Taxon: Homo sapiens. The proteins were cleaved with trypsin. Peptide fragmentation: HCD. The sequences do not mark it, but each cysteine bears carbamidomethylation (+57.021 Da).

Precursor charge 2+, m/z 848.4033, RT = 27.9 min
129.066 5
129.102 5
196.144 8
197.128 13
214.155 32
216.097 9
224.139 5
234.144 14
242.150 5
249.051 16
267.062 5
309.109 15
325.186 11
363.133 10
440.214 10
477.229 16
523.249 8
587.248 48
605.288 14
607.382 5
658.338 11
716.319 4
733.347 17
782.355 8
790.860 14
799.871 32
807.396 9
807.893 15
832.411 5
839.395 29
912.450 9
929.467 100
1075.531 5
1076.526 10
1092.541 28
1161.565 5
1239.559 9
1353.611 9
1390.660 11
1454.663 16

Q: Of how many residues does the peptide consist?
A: 14 residues long.

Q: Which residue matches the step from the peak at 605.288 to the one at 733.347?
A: The spacing of 128.059 matches glutamine (Q), whose residue mass is 128.059.

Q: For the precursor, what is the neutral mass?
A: Using (m/z − 1.00728) × 2, the mass is 1694.792 Da.

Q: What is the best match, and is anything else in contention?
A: QITNM(+15.99)YPVQQNESK
Probability correct: 99%

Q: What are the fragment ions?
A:
129.102: y1-H2O
197.128: int(PV)
214.155: a2
216.097: int(TN)
224.139: b2-H2O
234.144: y2
242.150: b2
325.186: b3-H2O
363.133: int(TNM(+15.99))
440.214: b4-NH3
477.229: y4
587.248: b5-NH3
605.288: y5
716.319: y6-NH3
733.347: y6
832.411: y7
839.395: prec-H2O^2+
912.450: y8-NH3
929.467: y8
1092.541: y9
1239.559: y10
1353.611: y11
1390.660: y12-CH4SO
1454.663: y12